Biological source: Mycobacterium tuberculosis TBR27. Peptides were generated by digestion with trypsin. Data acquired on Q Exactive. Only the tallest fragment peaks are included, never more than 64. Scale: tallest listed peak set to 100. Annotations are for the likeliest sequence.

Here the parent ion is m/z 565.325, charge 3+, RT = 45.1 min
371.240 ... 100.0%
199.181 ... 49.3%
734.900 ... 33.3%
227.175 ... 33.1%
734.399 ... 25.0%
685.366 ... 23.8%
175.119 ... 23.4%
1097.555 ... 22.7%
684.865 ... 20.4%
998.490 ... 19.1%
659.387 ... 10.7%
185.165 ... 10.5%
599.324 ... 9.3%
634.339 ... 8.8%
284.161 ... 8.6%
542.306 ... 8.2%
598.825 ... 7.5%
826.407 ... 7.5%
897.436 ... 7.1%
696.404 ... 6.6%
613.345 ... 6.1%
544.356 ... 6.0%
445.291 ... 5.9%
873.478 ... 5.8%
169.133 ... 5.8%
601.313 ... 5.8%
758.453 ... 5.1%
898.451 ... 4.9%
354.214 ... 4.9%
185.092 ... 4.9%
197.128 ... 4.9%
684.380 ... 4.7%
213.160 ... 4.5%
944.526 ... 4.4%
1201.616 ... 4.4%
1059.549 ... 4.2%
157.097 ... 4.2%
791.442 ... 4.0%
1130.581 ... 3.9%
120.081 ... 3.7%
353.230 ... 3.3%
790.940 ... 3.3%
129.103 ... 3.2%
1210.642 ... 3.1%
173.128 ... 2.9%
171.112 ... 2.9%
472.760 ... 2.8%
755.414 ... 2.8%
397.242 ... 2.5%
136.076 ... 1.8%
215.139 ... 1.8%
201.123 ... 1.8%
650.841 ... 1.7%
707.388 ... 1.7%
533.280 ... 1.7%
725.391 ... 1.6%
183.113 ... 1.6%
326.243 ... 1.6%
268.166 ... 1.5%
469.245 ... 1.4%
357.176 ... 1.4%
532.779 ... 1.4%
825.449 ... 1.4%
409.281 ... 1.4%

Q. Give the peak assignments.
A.
175.119  y1
371.240  y3
696.404  y6
825.449  y7
598.825  y11^2
634.339  y12^2
684.865  y13^2
734.399  y14^2
790.940  y15^2
227.175  b2
326.243  b3
353.230  y3-H2O
354.214  y3-NH3
469.245  y4-NH3
725.391  y14-H2O^2
409.281  b4-H2O
199.181  a2
169.133  internal PV-CO
173.128  internal VT-CO
183.113  internal VT-H2O
185.165  internal LV-CO
197.128  internal PV
201.123  internal VT
213.160  internal LV
599.324  y11^2+i
685.366  y13^2+i
734.900  y14^2+i
791.442  y15^2+i

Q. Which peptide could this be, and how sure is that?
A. LLVTAGGTREPIDPVR
Match probability: 99%
Probably co-isolated: SPVIVAADADVDVAAKR, 3+, precursor 566.31. Ions: b2 185.092, b3 284.161, b4 397.242, y4 445.291, y5 544.356, y6 659.387, y7 758.453, y8 873.478, y9 944.526, y10 1059.549, y11 1130.581, y12 1201.616